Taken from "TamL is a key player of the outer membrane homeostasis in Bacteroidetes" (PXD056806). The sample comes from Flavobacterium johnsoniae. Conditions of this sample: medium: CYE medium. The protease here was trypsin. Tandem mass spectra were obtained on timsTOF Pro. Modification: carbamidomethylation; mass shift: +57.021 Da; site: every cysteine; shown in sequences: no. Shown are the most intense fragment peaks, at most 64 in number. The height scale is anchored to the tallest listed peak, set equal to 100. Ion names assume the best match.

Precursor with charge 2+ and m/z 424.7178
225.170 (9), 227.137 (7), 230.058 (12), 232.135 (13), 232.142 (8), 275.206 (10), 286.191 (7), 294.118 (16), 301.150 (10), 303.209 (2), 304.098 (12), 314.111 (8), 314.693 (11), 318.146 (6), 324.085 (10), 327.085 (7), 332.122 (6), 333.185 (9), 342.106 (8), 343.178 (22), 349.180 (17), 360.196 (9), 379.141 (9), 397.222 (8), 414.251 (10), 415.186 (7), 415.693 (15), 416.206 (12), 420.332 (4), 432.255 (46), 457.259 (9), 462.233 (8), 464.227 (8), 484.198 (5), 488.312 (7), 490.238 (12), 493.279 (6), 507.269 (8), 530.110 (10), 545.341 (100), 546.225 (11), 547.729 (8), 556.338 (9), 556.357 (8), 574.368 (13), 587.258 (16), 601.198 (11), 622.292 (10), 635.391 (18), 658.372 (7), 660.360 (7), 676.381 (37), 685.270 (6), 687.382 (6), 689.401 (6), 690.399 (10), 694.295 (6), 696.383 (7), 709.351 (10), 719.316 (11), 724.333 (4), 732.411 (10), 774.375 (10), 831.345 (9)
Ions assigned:
y2 303.209
y3 432.255
y4 545.341
y5 676.381
b3 304.098
b5 546.225
y2-NH3 286.191
y3-H2O 414.251
y5-H2O 658.372
y6-NH3 774.375
precursor-NH3^2 416.206
Putative IDs: {"GDMLEKR": "98%"}
Elemental formula: C34H61N11O12S
Error: -1.3 ppm
Share of listed intensity explained: 34%
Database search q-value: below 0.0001
Source protein: Glucosylceramidase (SAMN05444388_101371, A0A1M5GEM5)
Position in protein: 281-287
Taxon: Flavobacterium johnsoniae
Measured neutral mass: 847.421 Da
Order not fixed by the main ion series: G1-D2, K6-R7